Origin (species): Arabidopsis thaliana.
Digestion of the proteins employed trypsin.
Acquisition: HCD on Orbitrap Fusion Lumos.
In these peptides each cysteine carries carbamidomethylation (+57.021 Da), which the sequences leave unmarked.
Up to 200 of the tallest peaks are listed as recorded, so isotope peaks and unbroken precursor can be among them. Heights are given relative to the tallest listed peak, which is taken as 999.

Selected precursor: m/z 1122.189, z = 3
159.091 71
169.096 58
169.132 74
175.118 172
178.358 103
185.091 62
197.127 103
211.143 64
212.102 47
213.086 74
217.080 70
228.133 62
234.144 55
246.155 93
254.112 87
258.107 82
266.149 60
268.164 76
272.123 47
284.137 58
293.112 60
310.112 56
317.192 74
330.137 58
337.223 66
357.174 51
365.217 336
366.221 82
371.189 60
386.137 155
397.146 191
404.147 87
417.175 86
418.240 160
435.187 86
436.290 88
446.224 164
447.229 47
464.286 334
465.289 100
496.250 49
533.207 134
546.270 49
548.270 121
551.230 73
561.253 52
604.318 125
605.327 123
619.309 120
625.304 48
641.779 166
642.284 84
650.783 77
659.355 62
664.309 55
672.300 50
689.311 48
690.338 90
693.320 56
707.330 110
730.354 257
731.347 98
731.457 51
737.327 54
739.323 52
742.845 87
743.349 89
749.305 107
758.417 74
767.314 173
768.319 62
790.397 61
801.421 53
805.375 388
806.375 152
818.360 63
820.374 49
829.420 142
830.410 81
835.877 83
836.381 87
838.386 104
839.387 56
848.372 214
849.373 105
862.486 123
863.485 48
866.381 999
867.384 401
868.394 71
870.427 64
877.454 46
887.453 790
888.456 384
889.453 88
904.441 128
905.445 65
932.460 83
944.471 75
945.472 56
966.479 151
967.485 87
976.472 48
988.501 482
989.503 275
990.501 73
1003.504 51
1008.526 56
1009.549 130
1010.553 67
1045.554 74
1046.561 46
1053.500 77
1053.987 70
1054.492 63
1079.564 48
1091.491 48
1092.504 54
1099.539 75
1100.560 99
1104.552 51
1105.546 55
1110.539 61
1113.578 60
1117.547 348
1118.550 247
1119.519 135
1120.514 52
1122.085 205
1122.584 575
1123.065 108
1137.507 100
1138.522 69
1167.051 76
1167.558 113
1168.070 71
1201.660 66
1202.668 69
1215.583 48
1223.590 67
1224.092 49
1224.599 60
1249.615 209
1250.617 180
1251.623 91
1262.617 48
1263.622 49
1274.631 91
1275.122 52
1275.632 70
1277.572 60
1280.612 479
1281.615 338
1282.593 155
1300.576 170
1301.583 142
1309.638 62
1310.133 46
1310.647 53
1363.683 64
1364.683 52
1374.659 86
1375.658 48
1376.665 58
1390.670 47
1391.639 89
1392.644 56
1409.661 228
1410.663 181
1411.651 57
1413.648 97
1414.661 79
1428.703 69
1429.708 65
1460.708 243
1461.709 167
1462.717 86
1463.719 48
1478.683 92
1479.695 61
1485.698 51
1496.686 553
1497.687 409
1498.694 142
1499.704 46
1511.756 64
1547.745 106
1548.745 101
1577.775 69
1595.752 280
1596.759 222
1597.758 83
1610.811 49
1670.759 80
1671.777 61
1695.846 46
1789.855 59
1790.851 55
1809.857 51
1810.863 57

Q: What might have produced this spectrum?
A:
- DGHSPSWVPSSYIAADVVSEYETPWWTAAR | secure

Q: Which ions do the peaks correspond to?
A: 159.09 Imm-W | 169.13 int. VP-CO | 175.12 y1 | 185.09 int. SP | 197.13 int. VP | 217.08 int. SE | 246.16 y2 | 254.11 int. SPS-H2O | 258.11 int. AAD | 272.12 int. SPS | 293.11 int. EY | 310.11 b3 | 317.19 y3 | 357.17 int. AADV | 397.15 b4 | 418.24 y4 | 435.19 int. PSSY | 548.27 int. PSSYI | 604.32 y5 | 619.31 int. PSSYIA | 641.78 b12-H2O 2+ | 642.28 b12-H2O 2+ isotope | 650.78 b12 2+ | 707.33 b13 2+ | 742.85 b14 2+ | 743.35 b14 2+ isotope | 749.31 b7-H2O | 767.31 b7 | 768.32 b7 isotope | 790.40 y6 | 835.88 b16 2+ | 836.38 b16 2+ isotope | 838.39 a8 | 839.39 a8 isotope | 848.37 b8-H2O | 849.37 b8-H2O isotope | 866.38 b8 | 867.38 b8 isotope | 868.39 b8 2nd isotope | 870.43 y7-NH3 | 887.45 y7 | 888.46 y7 isotope | 889.45 y7 2nd isotope | 976.47 y17 2+ | 988.50 y8 | 989.50 y8 isotope | 990.50 y8 2nd isotope | 1099.54 y9-H2O | 1105.55 y19-H2O 2+ | 1117.55 y9 | 1118.55 y9 isotope | 1137.51 b11 | 1262.62 y10-H2O | 1263.62 y10-H2O isotope | 1280.61 y10 | 1281.62 y10 isotope | 1300.58 b12 | 1301.58 b12 isotope | 1391.64 y11-H2O | 1392.64 y11-H2O isotope | 1409.66 y11 | 1410.66 y11 isotope | 1413.65 b13 | 1414.66 b13 isotope | 1478.68 y12-H2O | 1479.70 y12-H2O isotope | 1496.69 y12 | 1497.69 y12 isotope | 1498.69 y12 2nd isotope | 1499.70 y12 3rd isotope | 1595.75 y13 | 1596.76 y13 isotope | 1597.76 y13 2nd isotope | 1670.76 b16 | 1809.86 y15 | 1810.86 y15 isotope